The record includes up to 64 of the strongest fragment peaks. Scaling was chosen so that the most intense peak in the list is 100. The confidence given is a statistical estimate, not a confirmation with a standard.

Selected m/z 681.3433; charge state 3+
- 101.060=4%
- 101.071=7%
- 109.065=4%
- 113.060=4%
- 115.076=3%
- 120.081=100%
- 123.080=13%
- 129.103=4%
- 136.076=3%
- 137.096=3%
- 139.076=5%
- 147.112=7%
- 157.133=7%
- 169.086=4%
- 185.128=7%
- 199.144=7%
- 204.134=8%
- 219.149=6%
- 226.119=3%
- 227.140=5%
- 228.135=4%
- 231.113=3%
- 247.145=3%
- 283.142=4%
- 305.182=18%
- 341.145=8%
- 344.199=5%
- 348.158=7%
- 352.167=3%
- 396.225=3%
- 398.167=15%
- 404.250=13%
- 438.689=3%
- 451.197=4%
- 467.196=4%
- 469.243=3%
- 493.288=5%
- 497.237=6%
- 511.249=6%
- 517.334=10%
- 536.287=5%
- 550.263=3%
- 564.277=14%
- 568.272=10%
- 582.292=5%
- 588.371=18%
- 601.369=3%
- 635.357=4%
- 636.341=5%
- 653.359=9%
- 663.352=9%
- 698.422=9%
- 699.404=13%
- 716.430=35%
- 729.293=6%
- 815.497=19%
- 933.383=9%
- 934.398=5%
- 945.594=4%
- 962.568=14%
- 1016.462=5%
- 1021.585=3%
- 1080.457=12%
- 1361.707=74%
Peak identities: 147.112 = y1 +K, 204.134 = y2 +G, 305.182 = y3 +T, 404.250 = y4 +V, 517.334 = y5 +I, 588.371 = y6 +A, 716.430 = y7 +Q, 185.128 = b2 +LA, 550.263 = b5 +MFS, 129.103 = y1-H2O, 698.422 = y7-H2O, 699.404 = y7-NH3, 157.133 = a2, 352.167 = internal FGF, 101.071 = Imm-Q, 120.081 = Imm-F
Top hit: LAMFSMFGFFFQAIVTGK, 90%
Calculated monoisotopic mass: 2041.0205 Da
Intensity explained: 42%
Bond coverage: 9 of 17
Protein: Chlorophyll a-b binding protein, chloroplastic (LOC107773487, A0A1S3Y8Q2)
Observed mass: 2041.008 Da

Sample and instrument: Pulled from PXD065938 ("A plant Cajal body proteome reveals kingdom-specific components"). In terms of species, the sample is from Nicotiana benthamiana. Experimental condition: material: leaf nuclear fractions and isolated Cajal bodies; extract: fluorescence-activated sorted nuclei and particles, crosslink reversed; method: label-free, Orbitrap Exploris 480, top20 HCD; pooled peak list. Digestion: trypsin. Multiply charged fragments may be listed at their singly charged m/z, since the data were charge-deconvoluted.